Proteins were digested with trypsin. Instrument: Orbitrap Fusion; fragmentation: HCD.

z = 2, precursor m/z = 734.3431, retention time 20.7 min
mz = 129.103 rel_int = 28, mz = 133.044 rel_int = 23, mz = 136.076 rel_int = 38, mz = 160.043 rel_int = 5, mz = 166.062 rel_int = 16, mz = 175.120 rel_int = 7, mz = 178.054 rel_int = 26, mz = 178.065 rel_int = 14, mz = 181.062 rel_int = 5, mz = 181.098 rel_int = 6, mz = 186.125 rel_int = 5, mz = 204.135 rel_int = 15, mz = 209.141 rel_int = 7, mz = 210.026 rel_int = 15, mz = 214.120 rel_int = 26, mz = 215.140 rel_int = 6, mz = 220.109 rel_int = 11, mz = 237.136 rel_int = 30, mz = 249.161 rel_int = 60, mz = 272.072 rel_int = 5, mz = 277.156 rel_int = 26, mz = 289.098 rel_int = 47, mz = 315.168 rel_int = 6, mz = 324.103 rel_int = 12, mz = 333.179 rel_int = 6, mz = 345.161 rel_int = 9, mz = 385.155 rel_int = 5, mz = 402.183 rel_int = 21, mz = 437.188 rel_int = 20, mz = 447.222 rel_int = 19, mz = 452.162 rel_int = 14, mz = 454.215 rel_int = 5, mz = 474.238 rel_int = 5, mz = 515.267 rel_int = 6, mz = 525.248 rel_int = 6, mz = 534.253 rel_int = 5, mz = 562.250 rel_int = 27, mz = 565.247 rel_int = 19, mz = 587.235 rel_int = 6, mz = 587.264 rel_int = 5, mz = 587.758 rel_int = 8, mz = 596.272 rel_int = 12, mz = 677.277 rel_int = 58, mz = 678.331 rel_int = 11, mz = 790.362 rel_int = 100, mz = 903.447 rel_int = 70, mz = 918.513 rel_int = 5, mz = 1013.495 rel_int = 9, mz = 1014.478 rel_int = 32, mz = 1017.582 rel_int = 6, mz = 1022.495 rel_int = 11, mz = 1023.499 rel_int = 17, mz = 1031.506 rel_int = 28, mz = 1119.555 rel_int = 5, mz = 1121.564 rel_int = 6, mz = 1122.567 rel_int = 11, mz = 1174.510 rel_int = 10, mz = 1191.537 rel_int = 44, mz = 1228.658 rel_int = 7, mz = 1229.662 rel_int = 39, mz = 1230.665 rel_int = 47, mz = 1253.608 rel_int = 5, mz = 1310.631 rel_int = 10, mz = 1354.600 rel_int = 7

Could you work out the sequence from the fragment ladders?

Converting the precursor at m/z 734.3431 (2+) to neutral mass gives 1466.672 Da.

Beginning at water plus a proton (19.018), read the y ions from the C-terminus:
y2 204.135: +185.117 = perhaps G + K (order unknown)
y3 333.179: +129.044 = E
y4 447.222: +114.043 = N
y5 562.250: +115.028 = D
y6 677.277: +115.027 = D
y7 790.362: +113.085 = L/I
y8 903.447: +113.085 = L/I
y9 1031.506: +128.059 = Q
y10 1191.537: +160.031 = C(+57.02)
y11 1354.600: +163.063 = Y
Whole peptide (MH+) minus the last y ion: 113.08 = L/I

The b series goes from the N-terminus, and its starting value is a proton (1.007):
b2 277.156: +276.149 = perhaps L/I + Y (order unknown)
b3 437.188: +160.032 = C(+57.02)
b4 565.247: +128.059 = Q
b5 678.331: +113.084 = L/I

Putting the steps together: LYC(cam)QLLDDNE{185.117}. This is not a full sequence. Mass does not tell L from I, so L stands for either.

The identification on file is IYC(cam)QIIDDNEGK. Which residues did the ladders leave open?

- GK: calculated 185.116, observed 185.117
Total: 1466.671 Da calculated, 1466.672 Da from the precursor.

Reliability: 99%
Annotated peaks:
129.103: y(1)-H2O+
133.044: imm. C(cam)
136.076: imm. Y
186.125: y(2)-H2O+
204.135: y(2)+
249.161: a(2)+
277.156: b(2)+
289.098: internal-C(cam)Q
315.168: y(3)-H2O+
324.103: internal-YC(cam)
333.179: y(3)+
402.183: internal-C(cam)QI
437.188: b(3)+
447.222: y(4)+
452.162: internal-YC(cam)Q
515.267: internal-C(cam)QII
562.250: y(5)+
565.247: b(4)+
587.264: y(10)-H2O++
587.758: y(10)-NH3++
596.272: y(10)++
677.277: y(6)+
678.331: b(5)+
790.362: y(7)+
903.447: y(8)+
1013.495: y(9)-H2O+
1014.478: y(9)-NH3+
1031.506: y(9)+
1174.510: y(10)-NH3+
1191.537: y(10)+
1354.600: y(11)+